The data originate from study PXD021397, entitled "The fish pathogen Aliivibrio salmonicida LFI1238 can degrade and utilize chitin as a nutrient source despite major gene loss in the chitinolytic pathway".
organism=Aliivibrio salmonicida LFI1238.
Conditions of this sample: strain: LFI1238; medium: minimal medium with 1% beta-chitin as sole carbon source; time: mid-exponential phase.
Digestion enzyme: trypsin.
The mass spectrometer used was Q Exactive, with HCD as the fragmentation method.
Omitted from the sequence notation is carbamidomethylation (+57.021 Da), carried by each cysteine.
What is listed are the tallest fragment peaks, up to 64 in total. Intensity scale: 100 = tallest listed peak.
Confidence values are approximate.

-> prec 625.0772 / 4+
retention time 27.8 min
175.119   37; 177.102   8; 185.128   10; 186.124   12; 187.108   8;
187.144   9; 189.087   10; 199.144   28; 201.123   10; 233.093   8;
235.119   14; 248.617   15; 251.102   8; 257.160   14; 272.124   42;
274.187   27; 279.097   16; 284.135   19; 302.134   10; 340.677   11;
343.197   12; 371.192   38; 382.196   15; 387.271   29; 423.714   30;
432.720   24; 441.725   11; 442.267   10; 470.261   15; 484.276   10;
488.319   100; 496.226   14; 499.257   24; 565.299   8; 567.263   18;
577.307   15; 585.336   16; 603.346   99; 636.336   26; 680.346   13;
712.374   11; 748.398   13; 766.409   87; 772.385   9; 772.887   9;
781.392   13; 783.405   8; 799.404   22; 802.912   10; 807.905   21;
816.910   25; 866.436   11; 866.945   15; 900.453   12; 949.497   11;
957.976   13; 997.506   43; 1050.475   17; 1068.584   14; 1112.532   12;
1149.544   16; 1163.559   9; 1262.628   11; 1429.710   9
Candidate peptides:
- VVGDVIGKYHPHGDSAVYDTIVR | 0.99
Modified residues: none
Monoisotopic mass: 2496.2761 Da
Mass error: +1.4 ppm
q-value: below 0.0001
Protein: DNA gyrase subunit A (gyrA, B6EN41)
Position in protein: 75-97
Neutral mass: 2496.280 Da
Order not fixed by the main ion series: G3-D4, G7-H10, P11-S15
Fragment ions: 175.119 y(1) | 186.124 int. GK | 199.144 b(2) | 235.119 int. HP | 251.102 int. YD-CO | 257.160 y(2)-NH3 | 272.124 int. VGD | 274.187 y(2) | 279.097 int. YD | 343.197 a(4) | 371.192 b(4) | 387.271 y(3) | 442.267 a(5) | 470.261 b(5) | 488.319 y(4) | 585.336 y(5)-H2O | 603.346 y(5) | 748.398 y(6)-H2O | 766.409 y(6) | 772.385 b(15)-H2O 2+ | 772.887 b(15)-H2O 2+ iso1 | 781.392 b(15) 2+ | 807.905 b(16)-H2O 2+ | 816.910 b(16) 2+ | 866.436 b(17) 2+ | 866.945 b(17) 2+ iso1 | 957.976 y(17) 2+ | 1068.584 b(10) | 1429.710 y(13)